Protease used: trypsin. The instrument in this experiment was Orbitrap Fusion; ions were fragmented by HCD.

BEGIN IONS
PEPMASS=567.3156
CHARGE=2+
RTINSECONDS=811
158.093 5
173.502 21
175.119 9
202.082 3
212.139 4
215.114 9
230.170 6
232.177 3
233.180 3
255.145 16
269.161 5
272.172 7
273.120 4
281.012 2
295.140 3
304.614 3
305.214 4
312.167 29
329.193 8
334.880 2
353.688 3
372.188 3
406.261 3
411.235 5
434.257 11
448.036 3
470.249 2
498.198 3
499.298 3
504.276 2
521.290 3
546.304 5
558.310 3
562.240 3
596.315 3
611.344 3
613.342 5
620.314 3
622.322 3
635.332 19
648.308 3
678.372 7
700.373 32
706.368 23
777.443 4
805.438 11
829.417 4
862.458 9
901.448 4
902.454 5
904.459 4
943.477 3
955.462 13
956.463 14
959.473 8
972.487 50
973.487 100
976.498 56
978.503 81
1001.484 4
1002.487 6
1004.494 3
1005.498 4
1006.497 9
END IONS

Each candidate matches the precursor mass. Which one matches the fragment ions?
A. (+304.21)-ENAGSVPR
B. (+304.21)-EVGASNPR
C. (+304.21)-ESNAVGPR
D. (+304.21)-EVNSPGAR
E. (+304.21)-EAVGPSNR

(C)
Per candidate, the matched b and y ions number 5 for A, 5 for B, 12 for C, 3 for D and 3 for E.

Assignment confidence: very high
Annotated peaks:
ion	m/z
y1	175.119
y2	272.172
y3	329.193
y5	499.298
y6	613.342
y7	700.373
b1	434.257
b2	521.290
b3	635.332
b4	706.368
b5	805.438
b6	862.458
y1-17	158.093
y2-17	255.145
y3-17	312.167
y4-17	411.235
y6-17	596.315
a1	406.261
a4	678.372
a5	777.443
parent-18(2+)	558.310
internal-SNA	273.120
internal-SNAV	372.188
cleaved tag	305.214